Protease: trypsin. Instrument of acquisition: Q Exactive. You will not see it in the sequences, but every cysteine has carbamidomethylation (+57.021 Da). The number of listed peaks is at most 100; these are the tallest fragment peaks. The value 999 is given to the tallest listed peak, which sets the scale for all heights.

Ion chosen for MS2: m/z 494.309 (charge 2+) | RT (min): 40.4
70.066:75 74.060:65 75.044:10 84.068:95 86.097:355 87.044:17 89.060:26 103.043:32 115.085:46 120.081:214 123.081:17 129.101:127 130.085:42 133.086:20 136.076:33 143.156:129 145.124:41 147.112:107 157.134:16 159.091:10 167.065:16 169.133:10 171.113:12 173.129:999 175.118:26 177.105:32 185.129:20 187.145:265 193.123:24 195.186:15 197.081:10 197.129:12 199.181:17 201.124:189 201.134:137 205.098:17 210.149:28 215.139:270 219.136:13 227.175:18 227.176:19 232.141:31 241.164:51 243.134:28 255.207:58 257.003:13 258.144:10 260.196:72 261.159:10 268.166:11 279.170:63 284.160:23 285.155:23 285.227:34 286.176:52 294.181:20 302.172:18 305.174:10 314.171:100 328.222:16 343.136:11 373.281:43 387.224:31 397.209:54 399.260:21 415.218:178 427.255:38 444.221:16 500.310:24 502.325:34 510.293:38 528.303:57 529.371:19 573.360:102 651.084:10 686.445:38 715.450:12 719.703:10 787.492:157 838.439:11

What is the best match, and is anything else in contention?
TVTIAEIIK
How sure: secure, 99%
Other possibilities: none in contention

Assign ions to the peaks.
74.06 (a1), 86.10 (immonium L/I), 129.10 (y1-18), 130.09 (y1-17), 147.11 (y1), 157.13 (int IA-28), 173.13 (a2), 185.13 (int IA), 187.15 (int TI-28), 197.13 (int TI-18), 199.18 (int II-28), 201.12 (b2), 215.14 (int TI), 227.18 (int II), 243.13 (int EI), 260.20 (y2), 268.17 (int TIA-18), 284.16 (b3-18), 286.18 (int TIA), 302.17 (b3), 314.17 (int IAE), 373.28 (y3), 415.22 (int TIAE), 427.26 (int IAEI), 502.33 (y4), 573.36 (y5), 686.45 (y6), 787.49 (y7)

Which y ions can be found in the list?
y1, y2, y3, y4, y5, y6 and y7.

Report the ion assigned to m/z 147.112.
m/z 147.112 is due to y1, that is, the last residue (K), charge 1+.

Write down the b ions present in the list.
b2 and b3.